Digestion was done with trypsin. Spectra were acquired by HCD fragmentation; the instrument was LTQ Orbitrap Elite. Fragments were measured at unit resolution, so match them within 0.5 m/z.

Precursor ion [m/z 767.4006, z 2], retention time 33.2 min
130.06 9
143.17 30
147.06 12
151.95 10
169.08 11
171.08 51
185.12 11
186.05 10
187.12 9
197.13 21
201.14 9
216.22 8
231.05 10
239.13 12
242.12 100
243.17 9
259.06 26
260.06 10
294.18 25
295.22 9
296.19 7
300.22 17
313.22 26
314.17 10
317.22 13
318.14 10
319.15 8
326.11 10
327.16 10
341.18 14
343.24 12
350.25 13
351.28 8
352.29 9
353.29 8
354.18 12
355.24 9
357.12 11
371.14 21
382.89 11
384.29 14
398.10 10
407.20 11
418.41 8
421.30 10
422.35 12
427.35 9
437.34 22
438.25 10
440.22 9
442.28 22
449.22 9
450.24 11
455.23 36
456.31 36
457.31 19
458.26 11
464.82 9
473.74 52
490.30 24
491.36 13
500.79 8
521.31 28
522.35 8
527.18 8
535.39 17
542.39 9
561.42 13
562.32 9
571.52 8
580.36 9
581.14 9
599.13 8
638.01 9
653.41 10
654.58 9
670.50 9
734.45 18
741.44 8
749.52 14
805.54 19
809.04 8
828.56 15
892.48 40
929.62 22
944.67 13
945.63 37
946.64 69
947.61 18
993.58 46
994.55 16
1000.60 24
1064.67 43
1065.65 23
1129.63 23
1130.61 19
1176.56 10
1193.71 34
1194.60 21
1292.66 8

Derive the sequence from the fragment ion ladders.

The precursor at m/z 767.4006, charge 2+, has a neutral mass of 1532.787 Da.

y ions, from the C-terminus, starting at water plus a proton (19.018):
y1 147.06: +128.04 = K/Q
y2 294.18: +147.12 = a mass that would fit F, or M(+15.99)
y3 407.20: +113.02 = L/I
y4 521.31: +114.11 = N
y6 734.45: +213.14 = possibly G + R, or N + V
y7 805.54: +71.09 = A
y8 892.48: +86.94 = S
y9 993.58: +101.10 = T
y10 1064.67: +71.09 = A
y11 1193.71: +129.04 = E
y12 1292.66: +98.95 = V
Interval from the last y ion to the full peptide (MH+): 241.13 = possibly K/Q + L/I

Series: b; read from: N-terminus; start: a proton (1.007):
b2 171.08: +170.07 = possibly A + V, or G + L/I
b3 242.12: +71.04 = A
b4 341.18: +99.06 = V

So far the sequence reads (170.07 Da)AVEATSA(213.14 Da)NL(147.12 Da)(K/Q), with masses in place of the unread parts. L is written for L/I.

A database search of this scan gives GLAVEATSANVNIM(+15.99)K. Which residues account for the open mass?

170.07: GL, 170.106 by calculation
213.14: NV, 213.111 by calculation
147.12: M(+15.99), 147.035 by calculation
Total: 1532.787 Da calculated, 1532.787 Da from the precursor.

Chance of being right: 0.99
Interpreted peaks:
a2: 143.17
y1: 147.06
b2: 171.08
b3: 242.12
y2: 294.18
a4: 313.22
b4: 341.18
y3: 407.20
a5: 442.28
y4: 521.31
y4 M+1: 522.35
y6: 734.45
y7: 805.54
y8: 892.48
y9: 993.58
y9 M+1: 994.55
y10: 1064.67
y10 M+1: 1065.65
y11: 1193.71
y11 M+1: 1194.60
y12: 1292.66